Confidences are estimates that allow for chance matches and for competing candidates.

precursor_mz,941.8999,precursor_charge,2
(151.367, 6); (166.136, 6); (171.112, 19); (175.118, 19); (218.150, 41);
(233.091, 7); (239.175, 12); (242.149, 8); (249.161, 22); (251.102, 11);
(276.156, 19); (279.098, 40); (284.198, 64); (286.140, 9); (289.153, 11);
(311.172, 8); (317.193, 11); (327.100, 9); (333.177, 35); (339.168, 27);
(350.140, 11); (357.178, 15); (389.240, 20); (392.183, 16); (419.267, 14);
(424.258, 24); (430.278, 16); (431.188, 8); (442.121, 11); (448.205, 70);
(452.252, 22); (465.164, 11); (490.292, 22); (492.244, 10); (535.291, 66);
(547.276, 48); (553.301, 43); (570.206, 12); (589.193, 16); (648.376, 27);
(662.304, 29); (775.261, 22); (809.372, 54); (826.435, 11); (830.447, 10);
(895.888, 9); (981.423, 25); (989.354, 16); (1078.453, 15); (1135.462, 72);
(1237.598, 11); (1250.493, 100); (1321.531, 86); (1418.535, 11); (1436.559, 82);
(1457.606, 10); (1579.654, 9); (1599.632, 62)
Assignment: LGIYDADGD[Dehydrated]GDFDVDDAK [very likely]
Modified residues: dehydration on D9; Calculated monoisotopic mass: 1881.7905 Da; Error: -2.8 ppm; Explained intensity: 61%; Cleavages seen: 14 of 17; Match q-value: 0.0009; Species: Homo sapiens; Order not shown by the fragments: L1-G2, G10-D11, A17-K18
Peak annotations: y2 218.150, y3 333.177, y4 448.205, y5 547.276, y6 662.304, y7 809.372, y9 981.423, y10 1078.453, y11 1135.462, y12 1250.493, y13 1321.531, y14 1436.559, y15 1599.632, b2 171.112, b3 284.198, y4-NH3 431.188, y14-H2O 1418.535, int(YD-CO) 251.102, int(YD) 279.098, int(YDA) 350.140, int(IYD) 392.183, int(YDAD) 465.164

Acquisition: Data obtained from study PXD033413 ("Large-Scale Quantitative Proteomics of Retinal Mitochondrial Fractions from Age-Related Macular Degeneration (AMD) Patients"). Species sampled: Homo sapiens. Conditions of this sample: material: retinal pigment epithelium, organelle-enriched fraction; clinical group: early AMD (Minnesota Grading System stage 2). Digestion protease: trypsin. The instrument was Orbitrap Fusion Lumos.